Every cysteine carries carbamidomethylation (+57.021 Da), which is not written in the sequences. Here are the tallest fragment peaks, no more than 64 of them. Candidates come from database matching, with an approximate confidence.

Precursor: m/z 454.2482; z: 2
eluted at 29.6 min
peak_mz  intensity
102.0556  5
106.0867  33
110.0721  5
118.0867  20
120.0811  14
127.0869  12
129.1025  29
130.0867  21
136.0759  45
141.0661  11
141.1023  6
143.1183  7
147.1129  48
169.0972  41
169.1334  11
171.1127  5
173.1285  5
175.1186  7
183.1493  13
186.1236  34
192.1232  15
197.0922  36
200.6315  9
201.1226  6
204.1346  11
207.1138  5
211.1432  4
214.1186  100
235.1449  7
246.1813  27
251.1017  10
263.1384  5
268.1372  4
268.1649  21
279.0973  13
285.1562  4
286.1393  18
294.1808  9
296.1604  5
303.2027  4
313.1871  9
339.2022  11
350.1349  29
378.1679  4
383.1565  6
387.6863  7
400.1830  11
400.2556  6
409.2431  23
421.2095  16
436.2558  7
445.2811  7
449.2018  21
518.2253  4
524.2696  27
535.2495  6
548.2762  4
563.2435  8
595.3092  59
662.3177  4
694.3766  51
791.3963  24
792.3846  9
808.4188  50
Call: VNVADYVK
Reliability: high
Modifications: none
Chemical formula: C41H66N10O13
Theoretical neutral mass: 906.4811 Da
Precursor error: +0.8 ppm
Explained intensity: 67%
Bonds covered: 7 of 7
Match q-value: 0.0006
Order not shown by the fragments: none
Annotation:
* 129.1025 = y1-18
* 130.0867 = y1-17
* 136.0759 = imm. Y
* 143.1183 = int VA-28
* 147.1129 = y1
* 171.1127 = int VA
* 186.1236 = a2
* 197.0922 = b2-17
* 214.1186 = b2
* 235.1449 = int YV-28
* 246.1813 = y2
* 251.1017 = int DY-28
* 263.1384 = int YV
* 279.0973 = int DY
* 285.1562 = int NVA
* 286.1393 = int VAD
* 296.1604 = b3-17
* 313.1871 = b3
* 350.1349 = int ADY
* 378.1679 = int DYV
* 400.1830 = int NVAD
* 409.2431 = y3
* 449.2018 = int VADY
* 524.2696 = y4
* 595.3092 = y5
* 662.3177 = b6
* 694.3766 = y6
* 791.3963 = y7-17
* 808.4188 = y7

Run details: Proteolysis: trypsin. Instrument = Q Exactive HF; fragmentation = HCD.